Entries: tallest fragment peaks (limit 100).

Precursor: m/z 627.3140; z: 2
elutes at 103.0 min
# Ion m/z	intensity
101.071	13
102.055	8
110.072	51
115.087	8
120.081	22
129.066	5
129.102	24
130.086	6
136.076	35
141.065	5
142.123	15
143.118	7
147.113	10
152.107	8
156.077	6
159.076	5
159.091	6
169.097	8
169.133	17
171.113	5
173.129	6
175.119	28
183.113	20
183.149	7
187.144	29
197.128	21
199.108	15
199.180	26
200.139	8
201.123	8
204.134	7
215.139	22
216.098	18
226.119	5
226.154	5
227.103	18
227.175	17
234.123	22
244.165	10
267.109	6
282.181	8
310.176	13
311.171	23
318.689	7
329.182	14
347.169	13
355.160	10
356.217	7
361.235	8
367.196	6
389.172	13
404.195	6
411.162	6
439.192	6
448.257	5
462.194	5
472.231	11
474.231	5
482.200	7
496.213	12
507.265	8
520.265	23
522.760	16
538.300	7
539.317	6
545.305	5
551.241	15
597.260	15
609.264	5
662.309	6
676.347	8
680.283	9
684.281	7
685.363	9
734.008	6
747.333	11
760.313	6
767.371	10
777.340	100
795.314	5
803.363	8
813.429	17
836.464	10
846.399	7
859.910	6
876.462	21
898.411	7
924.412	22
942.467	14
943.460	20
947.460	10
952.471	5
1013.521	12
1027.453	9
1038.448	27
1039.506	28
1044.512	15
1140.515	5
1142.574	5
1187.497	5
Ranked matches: {"ILEMGITGPEGH": "90%"}
Modified residues: none | Formula: C54H88N14O18S | Calculated monoisotopic mass: 1252.6122 Da | Matched intensity: 14% | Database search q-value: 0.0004 | Organism: Homo sapiens | Measured neutral mass: 1252.613 Da
Assigned peaks: 102.055 -> immonium E, 110.072 -> immonium H, 156.077 -> y1, 199.180 -> a2, 227.175 -> b2, 356.217 -> b3, 439.192 -> y4, 496.213 -> y5, 597.260 -> y6, 767.371 -> y8, 898.411 -> y9, 1027.453 -> y10, 1140.515 -> y11

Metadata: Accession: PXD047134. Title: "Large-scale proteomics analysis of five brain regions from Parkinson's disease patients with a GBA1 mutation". organism=Homo sapiens. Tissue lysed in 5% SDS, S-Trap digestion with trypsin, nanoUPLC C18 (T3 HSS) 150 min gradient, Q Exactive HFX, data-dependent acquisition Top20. Sample conditions: material: brain tissue; clinical group: idiopathic Parkinson's disease. For digestion, trypsin was used. Acquired with HCD fragmentation.